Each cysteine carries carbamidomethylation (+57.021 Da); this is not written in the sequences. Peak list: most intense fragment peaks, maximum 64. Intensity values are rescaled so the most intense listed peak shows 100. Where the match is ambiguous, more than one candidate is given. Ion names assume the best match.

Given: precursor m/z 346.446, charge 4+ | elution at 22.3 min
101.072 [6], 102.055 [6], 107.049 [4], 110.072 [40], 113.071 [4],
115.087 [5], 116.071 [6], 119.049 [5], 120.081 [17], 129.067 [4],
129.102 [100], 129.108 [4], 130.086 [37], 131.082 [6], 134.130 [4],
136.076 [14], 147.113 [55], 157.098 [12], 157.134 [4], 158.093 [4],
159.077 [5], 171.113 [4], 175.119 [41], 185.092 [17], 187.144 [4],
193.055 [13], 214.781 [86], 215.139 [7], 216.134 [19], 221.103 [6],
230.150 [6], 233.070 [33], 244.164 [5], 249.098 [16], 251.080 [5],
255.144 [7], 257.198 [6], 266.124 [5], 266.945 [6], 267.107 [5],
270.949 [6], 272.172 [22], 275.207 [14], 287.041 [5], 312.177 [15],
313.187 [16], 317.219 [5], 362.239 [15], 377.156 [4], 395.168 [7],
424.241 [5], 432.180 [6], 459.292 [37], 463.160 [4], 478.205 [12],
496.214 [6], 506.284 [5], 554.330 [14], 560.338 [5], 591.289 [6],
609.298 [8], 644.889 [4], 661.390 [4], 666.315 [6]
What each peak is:
y1 +K 147.113
y2 +K 275.207
y3 +S 362.239
y4 +P 459.292
y4^2 230.150
y5 +T 560.338
y6 +T 661.390
b5 609.298
y1-H2O 129.102
y1-NH3 130.086
y2-H2O 257.198
b5-H2O 591.289
a2 215.139
int. PSK 313.187
int. EHQ-H2O 377.156
int. EHQ 395.168
int. EHQT 496.214
Imm-Q 101.072
Imm-E 102.055
Imm-H 110.072
Possible sequences: {"IEHQTITTPSKK": "99%"}
Mods: none
Calculated mass: 1381.7565 Da
Share of listed intensity explained: 44%
Bonds covered: 7 of 11
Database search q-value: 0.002
Source protein: Replication factor C subunit 3 (RFC3, P40938)
Organism: Homo sapiens
Observed mass: 1381.755 Da

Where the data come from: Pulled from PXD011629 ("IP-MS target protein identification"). Sample conditions: material: SDS-PAGE gel band of immunoprecipitate; treatment: immunoprecipitation with monoclonal antibody; extract: antibody pull-down, in-gel digest. Enzymatic digestion was performed using trypsin. These are HCD spectra.